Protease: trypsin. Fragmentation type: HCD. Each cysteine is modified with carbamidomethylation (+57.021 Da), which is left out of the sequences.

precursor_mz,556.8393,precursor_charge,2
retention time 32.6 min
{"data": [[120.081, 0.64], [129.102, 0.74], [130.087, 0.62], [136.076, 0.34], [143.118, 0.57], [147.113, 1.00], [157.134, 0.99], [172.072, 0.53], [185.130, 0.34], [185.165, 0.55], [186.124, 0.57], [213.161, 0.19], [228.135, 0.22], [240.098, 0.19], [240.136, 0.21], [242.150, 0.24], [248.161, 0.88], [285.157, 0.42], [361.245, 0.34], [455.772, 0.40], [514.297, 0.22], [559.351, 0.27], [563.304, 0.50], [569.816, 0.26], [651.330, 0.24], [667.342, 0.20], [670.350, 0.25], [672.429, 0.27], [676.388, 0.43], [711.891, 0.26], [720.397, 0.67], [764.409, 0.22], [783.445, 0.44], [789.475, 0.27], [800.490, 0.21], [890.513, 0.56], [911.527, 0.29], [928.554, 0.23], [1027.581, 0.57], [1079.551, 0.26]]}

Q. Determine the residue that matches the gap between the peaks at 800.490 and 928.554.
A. The residue mass of glutamine (Q) is 128.059, which matches the gap of 128.064.

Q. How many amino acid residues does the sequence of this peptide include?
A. Residue count: 10.

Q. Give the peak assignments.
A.
147.11 y1 +K
559.35 y5
672.43 y6 +L
800.49 y7 +Q
928.55 y8 +Q
185.13 b2 +AI
129.10 y1-18
130.09 y1-17
911.53 y8-17
455.77 y8-18(2+)
157.13 a2

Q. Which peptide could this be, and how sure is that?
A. AIQQLADIIK (99%)
Likely co-fragmented peptide: GGIGNIQHTLISDITK/3 at m/z 556.31, with b3 228.14, y2 248.16, b4 285.16, y3 361.25, y5 563.30, y6 676.39, y7 789.48, y9 1027.58